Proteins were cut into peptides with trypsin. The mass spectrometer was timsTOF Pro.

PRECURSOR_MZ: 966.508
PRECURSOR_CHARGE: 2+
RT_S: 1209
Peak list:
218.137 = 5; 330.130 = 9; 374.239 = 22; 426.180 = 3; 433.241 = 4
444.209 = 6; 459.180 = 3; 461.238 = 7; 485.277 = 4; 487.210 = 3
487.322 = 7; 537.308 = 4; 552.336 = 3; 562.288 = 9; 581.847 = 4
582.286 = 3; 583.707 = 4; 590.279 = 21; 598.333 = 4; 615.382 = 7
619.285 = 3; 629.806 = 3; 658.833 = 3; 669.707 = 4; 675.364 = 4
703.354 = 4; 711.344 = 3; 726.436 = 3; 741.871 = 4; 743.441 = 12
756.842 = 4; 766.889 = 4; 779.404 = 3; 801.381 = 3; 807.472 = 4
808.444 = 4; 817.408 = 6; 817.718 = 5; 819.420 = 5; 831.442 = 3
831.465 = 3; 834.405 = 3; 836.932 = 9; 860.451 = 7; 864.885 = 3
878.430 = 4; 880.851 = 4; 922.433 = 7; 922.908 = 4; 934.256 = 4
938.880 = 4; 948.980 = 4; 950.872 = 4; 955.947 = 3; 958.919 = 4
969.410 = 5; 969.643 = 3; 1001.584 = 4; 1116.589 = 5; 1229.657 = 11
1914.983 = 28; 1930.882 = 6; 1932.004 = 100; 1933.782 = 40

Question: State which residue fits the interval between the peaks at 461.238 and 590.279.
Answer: Observed difference: 129.041. Matching residue: glutamate (E). Residue mass: 129.043.

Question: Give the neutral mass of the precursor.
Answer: (m/z − 1.00728) × 2 = 1931.001 Da.

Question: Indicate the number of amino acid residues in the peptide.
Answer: 17 residues.

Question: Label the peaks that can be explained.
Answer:
internal-AEE 330.130
y3 374.239
a4 433.241
b4 461.238
y4 487.322
a5 562.288
b5 590.279
y5 615.382
b6 703.354
y6 743.441
b7 817.408
y11 1229.657
precursor 1932.004

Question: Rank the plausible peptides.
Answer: LFAEELNDSGLQQINLK
Reliability: 99%

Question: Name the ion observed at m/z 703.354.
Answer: Assignment for m/z 703.354: b6, i.e. the first 6 residues (LFAEEL), charge 1+.

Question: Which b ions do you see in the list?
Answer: b4, b5, b6 and b7.

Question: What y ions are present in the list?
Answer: y3, y4, y5, y6 and y11.

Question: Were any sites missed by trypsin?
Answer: None.